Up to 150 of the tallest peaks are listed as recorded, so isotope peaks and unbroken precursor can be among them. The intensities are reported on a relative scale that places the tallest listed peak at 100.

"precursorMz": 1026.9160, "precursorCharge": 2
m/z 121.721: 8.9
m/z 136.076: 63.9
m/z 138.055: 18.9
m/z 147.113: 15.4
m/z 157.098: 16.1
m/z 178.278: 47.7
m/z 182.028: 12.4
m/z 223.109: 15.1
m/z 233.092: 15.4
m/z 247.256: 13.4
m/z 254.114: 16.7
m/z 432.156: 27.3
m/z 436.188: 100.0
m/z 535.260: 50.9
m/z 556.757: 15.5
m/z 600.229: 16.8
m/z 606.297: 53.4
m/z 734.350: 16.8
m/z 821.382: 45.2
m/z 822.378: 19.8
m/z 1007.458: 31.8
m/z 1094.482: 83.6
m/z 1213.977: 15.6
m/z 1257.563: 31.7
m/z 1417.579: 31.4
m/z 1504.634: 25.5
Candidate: YSNPSSC(cam)YSGESQAVC(cam)EK - 0.99
Calculated monoisotopic mass: 2051.8201 Da | Explained intensity: 75% | Bond coverage: 11 of 17 | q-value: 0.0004 | Source protein: Alpha-2-macroglobulin (LOC113922167, A0A6J2D0A8) | Order not shown by the fragments: Y1-S5, G10-E11, C16-E17
Marked peaks: 136.076 (Imm-Y) | 147.113 (y1) | 223.109 (a2) | 233.092 (b2-H2O) | 432.156 (internal PSSC(cam)) | 436.188 (y3) | 535.260 (y4) | 606.297 (y5) | 734.350 (y6) | 821.382 (y7) | 1007.458 (y9) | 1094.482 (y10) | 1257.563 (y11) | 1417.579 (y12) | 1504.634 (y13)

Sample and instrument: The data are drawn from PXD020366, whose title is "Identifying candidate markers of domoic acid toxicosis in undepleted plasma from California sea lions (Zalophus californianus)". This one is from Zalophus californianus. The protease here was trypsin. Instrument used: Orbitrap Fusion Lumos.